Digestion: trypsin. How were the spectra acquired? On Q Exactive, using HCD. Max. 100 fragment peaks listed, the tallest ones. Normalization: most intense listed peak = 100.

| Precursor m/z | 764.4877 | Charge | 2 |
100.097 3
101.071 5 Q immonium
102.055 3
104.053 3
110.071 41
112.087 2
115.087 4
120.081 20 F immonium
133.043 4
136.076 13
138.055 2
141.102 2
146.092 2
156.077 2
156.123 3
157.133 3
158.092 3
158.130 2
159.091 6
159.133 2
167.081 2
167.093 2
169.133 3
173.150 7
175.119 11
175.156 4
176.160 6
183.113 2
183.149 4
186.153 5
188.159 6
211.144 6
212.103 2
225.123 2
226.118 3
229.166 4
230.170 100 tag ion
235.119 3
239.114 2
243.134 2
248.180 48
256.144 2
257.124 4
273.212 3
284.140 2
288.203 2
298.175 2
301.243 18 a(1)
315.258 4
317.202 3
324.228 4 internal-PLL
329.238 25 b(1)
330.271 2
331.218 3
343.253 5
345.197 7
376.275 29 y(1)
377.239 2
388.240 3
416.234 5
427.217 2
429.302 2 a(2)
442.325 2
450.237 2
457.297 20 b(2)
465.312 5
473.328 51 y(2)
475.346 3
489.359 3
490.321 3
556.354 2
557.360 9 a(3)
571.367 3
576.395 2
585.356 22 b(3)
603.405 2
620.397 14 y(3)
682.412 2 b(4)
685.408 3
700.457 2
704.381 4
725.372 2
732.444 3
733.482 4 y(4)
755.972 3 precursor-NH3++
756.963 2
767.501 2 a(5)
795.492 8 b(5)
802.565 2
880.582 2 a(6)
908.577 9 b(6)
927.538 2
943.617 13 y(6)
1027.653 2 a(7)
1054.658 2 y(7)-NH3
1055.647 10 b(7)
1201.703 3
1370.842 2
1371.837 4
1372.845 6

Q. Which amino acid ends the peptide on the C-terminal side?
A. K, that is, lysine.

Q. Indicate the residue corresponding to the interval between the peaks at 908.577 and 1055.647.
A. It works out to 147.070, which fits phenylalanine (F) (residue mass 147.068).

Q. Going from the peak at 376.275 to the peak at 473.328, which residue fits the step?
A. With a residue mass of 97.053, proline (P) matches the gap of 97.053.

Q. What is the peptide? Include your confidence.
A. (tmt)-VQQPLLFPK(tmt)
Confidence: secure
Lower-ranked matches: none
Likely interfering peptide: (tmt)-VLENIELNK(tmt), charge 2, m/z 765.47; its peaks: b(2) 442.325, y(2) 490.321, b(3) 571.367, y(3) 603.405, b(4) 685.408, y(4) 732.444, b(6) 927.538, y(8) 1201.703